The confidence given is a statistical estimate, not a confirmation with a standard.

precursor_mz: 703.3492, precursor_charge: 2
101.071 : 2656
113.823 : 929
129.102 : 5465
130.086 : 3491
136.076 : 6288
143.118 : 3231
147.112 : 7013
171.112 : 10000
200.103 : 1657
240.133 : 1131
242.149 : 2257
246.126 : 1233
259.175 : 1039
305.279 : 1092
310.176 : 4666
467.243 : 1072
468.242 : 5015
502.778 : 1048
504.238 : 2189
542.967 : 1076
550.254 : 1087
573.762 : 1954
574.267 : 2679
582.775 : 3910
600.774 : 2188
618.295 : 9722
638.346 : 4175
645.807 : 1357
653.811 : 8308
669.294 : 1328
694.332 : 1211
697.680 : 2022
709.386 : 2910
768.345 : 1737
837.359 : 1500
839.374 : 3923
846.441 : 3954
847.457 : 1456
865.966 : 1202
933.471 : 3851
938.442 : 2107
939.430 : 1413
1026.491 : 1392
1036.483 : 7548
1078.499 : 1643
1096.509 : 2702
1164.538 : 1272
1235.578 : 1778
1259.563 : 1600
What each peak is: imm. Q (101.07) | y1-H2O (129.10) | y1-NH3 (130.09) | imm. Y (136.08) | a2 (143.12) | y1 (147.11) | b2 (171.11) | internal AQ (200.10) | b3 (242.15) | y2 (310.18) | y9^2 (467.24) | y4 (468.24) | b11-H2O^2 (504.24) | y11-H2O^2 (573.76) | y11-NH3^2 (574.27) | y11^2 (582.78) | y12^2 (618.30) | y6 (638.35) | y13^2 (653.81) | precursor-H2O^2 (694.33) | y7 (709.39) | b8 (768.35) | b9 (839.37) | y8 (846.44) | y9 (933.47) | b10 (938.44) | y10 (1036.48) | b12-H2O (1078.50) | b12 (1096.51) | y11 (1164.54) | y12 (1235.58) | b13 (1259.56)
Interpretation: VAAQCSHAAVSAYK (99%)
PTMs: none | Chemical formula: C60H96N18O19S

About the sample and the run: Organisms in this study: Homo sapiens and Mus musculus. Peptides were generated by digestion with trypsin. Data acquired on Q Exactive.